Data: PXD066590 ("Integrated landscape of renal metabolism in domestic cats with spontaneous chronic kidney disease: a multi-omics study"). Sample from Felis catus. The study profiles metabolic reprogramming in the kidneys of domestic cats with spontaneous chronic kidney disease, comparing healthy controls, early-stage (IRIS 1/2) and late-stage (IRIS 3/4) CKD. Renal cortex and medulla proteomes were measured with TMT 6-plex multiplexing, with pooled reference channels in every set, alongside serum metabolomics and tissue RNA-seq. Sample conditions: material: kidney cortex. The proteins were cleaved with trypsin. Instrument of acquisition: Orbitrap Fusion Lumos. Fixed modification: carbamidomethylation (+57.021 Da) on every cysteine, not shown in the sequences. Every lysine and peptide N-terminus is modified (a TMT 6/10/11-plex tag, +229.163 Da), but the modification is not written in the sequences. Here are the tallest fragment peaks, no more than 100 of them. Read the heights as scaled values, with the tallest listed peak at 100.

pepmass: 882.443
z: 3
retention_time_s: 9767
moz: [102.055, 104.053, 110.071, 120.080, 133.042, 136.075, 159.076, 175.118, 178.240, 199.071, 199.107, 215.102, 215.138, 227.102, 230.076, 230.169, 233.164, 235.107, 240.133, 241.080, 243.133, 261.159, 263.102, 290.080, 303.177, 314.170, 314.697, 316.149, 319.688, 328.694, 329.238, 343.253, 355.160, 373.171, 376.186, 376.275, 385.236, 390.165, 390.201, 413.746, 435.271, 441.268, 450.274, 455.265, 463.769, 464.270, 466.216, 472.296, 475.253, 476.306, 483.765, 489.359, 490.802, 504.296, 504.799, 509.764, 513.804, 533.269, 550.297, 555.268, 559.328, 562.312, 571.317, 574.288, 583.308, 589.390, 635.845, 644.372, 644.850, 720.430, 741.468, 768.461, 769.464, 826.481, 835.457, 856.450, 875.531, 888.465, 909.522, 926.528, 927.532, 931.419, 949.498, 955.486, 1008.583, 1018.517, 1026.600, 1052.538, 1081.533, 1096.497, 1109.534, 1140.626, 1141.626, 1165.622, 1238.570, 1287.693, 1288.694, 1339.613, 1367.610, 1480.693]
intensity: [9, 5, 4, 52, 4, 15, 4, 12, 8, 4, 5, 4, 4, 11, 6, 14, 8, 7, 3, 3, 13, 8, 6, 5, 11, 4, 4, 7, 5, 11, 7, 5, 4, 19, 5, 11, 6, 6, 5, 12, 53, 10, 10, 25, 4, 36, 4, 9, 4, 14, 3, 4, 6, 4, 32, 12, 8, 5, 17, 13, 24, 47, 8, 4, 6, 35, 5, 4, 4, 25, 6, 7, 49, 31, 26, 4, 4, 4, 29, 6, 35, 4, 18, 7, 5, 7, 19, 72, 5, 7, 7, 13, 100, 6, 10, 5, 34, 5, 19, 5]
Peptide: VFIMDNCEELIPEYLN(deam)FIR (prob. 0.99)
PTMs: deamidation on N16
Formula: C118[13C]4H186N25[15N]O35S2
Theoretical neutral mass: 2644.3120 Da
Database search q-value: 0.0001
Protein match: Heat shock protein 90 alpha family class A member 1 (HSP90AA1, A0ABI7XXT9)
Protein positions: 424-442
Protein's organism: Felis catus
Precursor neutral mass: 2644.307 Da
Interpreted peaks: y1 (175.118) | y3 (435.271) | y4 (550.297) | y7 (955.486) | y8 (1052.538) | y9 (1165.622) | b1 (329.238) | b2 (476.306) | b3 (589.390) | b4 (720.430) | b5 (835.457) | b6 (949.498) | b7 (1109.534) | b8 (1238.570) | b9 (1367.610) | b10 (1480.693) | y4-NH3 (533.269) | a7 (1081.533) | a9 (1339.613) | int(LN(deam)F) (376.186) | int(PEY) (390.165) | Imm-E (102.055) | Imm-M (104.053) | Imm-F (120.080) | Imm-C(cam) (133.042) | Imm-Y (136.075) | cleaved tag (230.169)